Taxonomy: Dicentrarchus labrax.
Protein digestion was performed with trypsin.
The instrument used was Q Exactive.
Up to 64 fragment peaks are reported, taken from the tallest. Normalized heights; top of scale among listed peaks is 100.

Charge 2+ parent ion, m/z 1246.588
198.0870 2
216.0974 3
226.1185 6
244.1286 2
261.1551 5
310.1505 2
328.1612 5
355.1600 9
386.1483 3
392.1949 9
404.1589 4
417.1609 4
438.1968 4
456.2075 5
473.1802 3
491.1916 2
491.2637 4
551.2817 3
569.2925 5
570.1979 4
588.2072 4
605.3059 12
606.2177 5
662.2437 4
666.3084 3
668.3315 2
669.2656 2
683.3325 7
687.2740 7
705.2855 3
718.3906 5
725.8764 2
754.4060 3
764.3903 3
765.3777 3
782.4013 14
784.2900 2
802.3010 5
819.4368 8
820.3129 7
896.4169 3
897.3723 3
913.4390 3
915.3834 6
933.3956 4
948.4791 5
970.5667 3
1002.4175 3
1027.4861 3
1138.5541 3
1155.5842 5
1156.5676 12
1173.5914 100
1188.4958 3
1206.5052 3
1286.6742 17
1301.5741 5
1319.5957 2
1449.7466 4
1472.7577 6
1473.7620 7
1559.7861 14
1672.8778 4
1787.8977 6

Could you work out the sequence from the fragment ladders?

Precursor m/z = 1246.588, charge = 2+, neutral mass = 2491.161 Da.

y ions, from the C-terminus, starting at water plus a proton (19.018):
y2 261.1551: +242.1373 = a gap consistent with E + L/I, or K + N
y3 392.1949: +131.0398 = M
y4 491.2637: +99.0688 = V
y5 605.3059: +114.0422 = N
y6 718.3906: +113.0847 = L/I
y7 819.4368: +101.0462 = T
y8 948.4791: +129.0423 = E
y10 1173.5914: +225.1123 = a gap consistent with P + Q
y11 1286.6742: +113.0828 = L/I
y12 1472.7577: +186.0835 = W
y13 1559.7861: +87.0284 = S
y14 1672.8778: +113.0917 = L/I
y15 1787.8977: +115.0199 = D
Delta (MH+ - last y): 704.27 = unidentified residues

b series, reading in from the N-terminus, initial value a proton (1.007):
b ion 216.0974: +215.0901 = a gap consistent with N + T, or Q + S
b ion 404.1589: +188.0615 = a gap consistent with G + M, or S + T
b ion 491.1916: +87.0327 = S
b ion 606.2177: +115.0261 = D
b ion 705.2855: +99.0678 = V
b ion 820.3129: +115.0274 = D
b ion 933.3956: +113.0827 = L/I
b ion 1206.5052: +273.1096 = a gap consistent with C(+57.02) + L/I, or S + W
b ion 1319.5957: +113.0905 = L/I

Reading, N- to C-terminus: [215.0901][188.0615]SDVDLSWL[225.1123]ETLNVM[242.1373] (unresolved stretches are given as masses). Read L as L or I.

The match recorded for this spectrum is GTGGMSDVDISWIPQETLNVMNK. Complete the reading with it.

Gap 215.0901 -> GTG (215.091)
Gap 188.0615 -> GM (188.062)
Gap 225.1123 -> PQ (225.111)
Gap 242.1373 -> NK (242.138)
Peptide mass: 2491.172 Da (calculated).

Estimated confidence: 0.99
Peaks accounted for:
261.1551: y(2)
392.1949: y(3)
491.2637: y(4)
605.3059: y(5)
718.3906: y(6)
819.4368: y(7)
948.4791: y(8)
1173.5914: y(10)
1286.6742: y(11)
1472.7577: y(12)
1559.7861: y(13)
1672.8778: y(14)
1787.8977: y(15)
216.0974: b(3)
404.1589: b(5)
491.1916: b(6)
606.2177: b(7)
705.2855: b(8)
820.3129: b(9)
933.3956: b(10)
1206.5052: b(12)
1319.5957: b(13)
244.1286: y(2)-NH3
1155.5842: y(10)-H2O
1156.5676: y(10)-NH3
198.0870: b(3)-H2O
386.1483: b(5)-H2O
473.1802: b(6)-H2O
588.2072: b(7)-H2O
687.2740: b(8)-H2O
802.3010: b(9)-H2O
915.3834: b(10)-H2O
1002.4175: b(11)-H2O
1188.4958: b(12)-H2O
1301.5741: b(13)-H2O
226.1185: internal PQ
355.1600: internal PQE
417.1609: internal SDVD
456.2075: internal PQET
569.2925: internal PQETL
683.3325: internal PQETLN
1473.7620: y(12) isotope